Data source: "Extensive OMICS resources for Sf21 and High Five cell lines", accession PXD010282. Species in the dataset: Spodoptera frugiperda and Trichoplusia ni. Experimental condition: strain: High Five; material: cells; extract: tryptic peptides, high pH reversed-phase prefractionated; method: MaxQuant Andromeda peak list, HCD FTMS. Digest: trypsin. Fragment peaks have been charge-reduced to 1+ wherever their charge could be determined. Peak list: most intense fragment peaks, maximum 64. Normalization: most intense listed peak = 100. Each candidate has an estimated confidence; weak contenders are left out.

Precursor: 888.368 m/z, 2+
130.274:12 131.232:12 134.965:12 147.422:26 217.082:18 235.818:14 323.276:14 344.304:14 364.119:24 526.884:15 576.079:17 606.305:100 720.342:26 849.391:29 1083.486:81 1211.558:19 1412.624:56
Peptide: SEM[Oxidation]SNQSFENPYGNR
Probability: 99%
Molecular formula: C72H106N22O29S
Theoretical neutral mass: 1774.7217 Da
Matched intensity: 72%
Bond coverage: 7 of 14
Source protein: Tight junction protein ZO-1-like isoform X1 (LOC113499368, A0A7E5W4N3)
Protein positions: 1605-1619
Observed mass: 1774.721 Da
Stretches of unproven order: S1-E2, S4-N5, S7-F8, P11-R15
Annotation: y5 606.31, y6 720.34, y7 849.39, y9 1083.49, y10 1211.56, y12 1412.62, b2 217.08, b3 364.12